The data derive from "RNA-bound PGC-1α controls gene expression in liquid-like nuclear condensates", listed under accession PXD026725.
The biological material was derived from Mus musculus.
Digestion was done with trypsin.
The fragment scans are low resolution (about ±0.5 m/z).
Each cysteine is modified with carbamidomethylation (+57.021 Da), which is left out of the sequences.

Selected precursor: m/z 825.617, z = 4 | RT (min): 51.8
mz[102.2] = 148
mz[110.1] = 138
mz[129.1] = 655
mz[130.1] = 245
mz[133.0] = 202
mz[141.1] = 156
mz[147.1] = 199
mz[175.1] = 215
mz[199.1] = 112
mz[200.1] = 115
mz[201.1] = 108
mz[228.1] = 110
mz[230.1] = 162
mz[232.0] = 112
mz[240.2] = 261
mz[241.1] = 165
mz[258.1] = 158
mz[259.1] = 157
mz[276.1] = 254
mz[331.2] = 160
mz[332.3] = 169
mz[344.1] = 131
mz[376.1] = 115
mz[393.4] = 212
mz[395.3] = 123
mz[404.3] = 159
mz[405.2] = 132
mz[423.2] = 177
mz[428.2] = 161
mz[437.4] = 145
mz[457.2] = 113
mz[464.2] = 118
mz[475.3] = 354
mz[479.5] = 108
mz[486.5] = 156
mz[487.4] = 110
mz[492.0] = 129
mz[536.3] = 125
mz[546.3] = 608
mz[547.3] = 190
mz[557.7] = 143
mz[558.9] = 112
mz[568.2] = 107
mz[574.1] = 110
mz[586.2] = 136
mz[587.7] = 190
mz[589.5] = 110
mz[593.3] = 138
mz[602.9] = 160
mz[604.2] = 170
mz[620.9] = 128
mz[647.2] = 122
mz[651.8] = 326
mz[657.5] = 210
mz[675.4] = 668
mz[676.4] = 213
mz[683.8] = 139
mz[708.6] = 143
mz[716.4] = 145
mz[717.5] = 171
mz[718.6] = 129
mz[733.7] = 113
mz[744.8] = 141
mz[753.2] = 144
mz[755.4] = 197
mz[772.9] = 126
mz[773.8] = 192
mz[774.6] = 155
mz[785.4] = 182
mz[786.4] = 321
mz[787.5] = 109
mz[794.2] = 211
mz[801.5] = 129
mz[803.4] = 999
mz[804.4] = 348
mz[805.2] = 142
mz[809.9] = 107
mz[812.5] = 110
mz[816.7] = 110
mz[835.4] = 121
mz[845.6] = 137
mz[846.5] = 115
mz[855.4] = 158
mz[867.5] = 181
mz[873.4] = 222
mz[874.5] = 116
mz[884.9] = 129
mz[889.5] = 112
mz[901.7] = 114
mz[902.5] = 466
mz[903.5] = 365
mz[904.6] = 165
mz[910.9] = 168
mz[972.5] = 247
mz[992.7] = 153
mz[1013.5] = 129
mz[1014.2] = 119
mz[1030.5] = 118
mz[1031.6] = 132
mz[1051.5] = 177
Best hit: KKEAEESAVCAVEDMECSDTQVQEAAQTR (confidence 99%)
PTMs: only the fixed ones
Formula: C130H215N39O55S3
Calculated mass: 3298.4388 Da
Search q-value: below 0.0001
Protein: Serine/threonine-protein kinase VRK1 (Vrk1, Q80X41)
Protein positions: 359-387
Organism: Mus musculus
Neutral mass: 3298.439 Da
Residues the ladder does not order: E3-A8, C10-V12, M15-T20
Annotation: 129.1 b2^2; 175.1 y1; 240.2 b2-NH3; 258.1 y2-H2O; 276.1 y2; 404.3 y3; 437.4 b8^2; 475.3 y4; 546.3 y5; 547.3 y5 isotope; 651.8 b12^2; 675.4 y6; 676.4 y6 isotope; 716.4 b13^2; 773.8 b14^2; 785.4 b7-NH3 or y7-H2O; 803.4 y7; 804.4 y7 isotope; 873.4 b8; 874.5 b8 isotope; 902.5 y8; 972.5 b9; 1013.5 y9-NH3; 1030.5 y9